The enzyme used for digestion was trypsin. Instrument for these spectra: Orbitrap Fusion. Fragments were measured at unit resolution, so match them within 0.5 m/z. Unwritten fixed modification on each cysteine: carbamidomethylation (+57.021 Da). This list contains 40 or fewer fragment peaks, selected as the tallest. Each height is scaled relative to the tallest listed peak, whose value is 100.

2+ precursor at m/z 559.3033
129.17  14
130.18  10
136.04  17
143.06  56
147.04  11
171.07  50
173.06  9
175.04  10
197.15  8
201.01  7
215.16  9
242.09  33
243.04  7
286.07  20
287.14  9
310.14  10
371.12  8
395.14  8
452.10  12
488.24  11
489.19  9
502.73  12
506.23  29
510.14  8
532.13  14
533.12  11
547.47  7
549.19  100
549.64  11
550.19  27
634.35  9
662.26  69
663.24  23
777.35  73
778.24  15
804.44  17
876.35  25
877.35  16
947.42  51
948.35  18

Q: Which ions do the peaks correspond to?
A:
136.04 → immonium Y
143.06 → a2
171.07 → b2
175.04 → y1
242.09 → b3
395.14 → y3
452.10 → y4
549.19 → y5
662.26 → y6
663.24 → y6 isotope
777.35 → y7
778.24 → y7 isotope
876.35 → y8
877.35 → y8 isotope
947.42 → y9
948.35 → y9 isotope

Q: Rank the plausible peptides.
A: AVAVDIPGYGR (near certain, 99%)

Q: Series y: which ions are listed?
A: y1, y3, y4, y5, y6, y7, y8 and y9.